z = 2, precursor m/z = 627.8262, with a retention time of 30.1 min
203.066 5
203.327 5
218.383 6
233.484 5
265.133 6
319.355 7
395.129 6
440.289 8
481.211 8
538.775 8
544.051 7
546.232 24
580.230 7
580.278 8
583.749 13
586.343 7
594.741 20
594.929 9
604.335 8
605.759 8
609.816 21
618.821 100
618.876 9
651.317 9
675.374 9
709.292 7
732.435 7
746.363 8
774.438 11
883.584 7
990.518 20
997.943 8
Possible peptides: {"(fo)-VHSEVASLQEK": 0.35}
Precursor neutral mass: 1253.638 Da
Ions assigned:
mz,ion
604.34,y5
675.37,y6 +A
774.44,y7 +V
990.52,y9 +SE
265.13,b2 +(fo)-VH
481.21,b4 +SE
580.28,b5 +V
651.32,b6 +A
618.82,p-H2O++

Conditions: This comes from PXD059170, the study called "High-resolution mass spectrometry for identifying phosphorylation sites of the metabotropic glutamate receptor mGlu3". The sample was sourced from Homo sapiens. Sample details: strain: HEK293F; material: purified mGlu3-beta-arrestin1-scFv30 protein complex; genotype: co-expression of FLAG-mGlu3, beta-arrestin1-scFv30 and GRK2; medium: SMM293-TII expression medium; time: 48 h post-transfection; extract: Fe-NTA phosphopeptide enrichment of tryptic digest. Protease used: trypsin. Setup: Orbitrap Fusion, CID.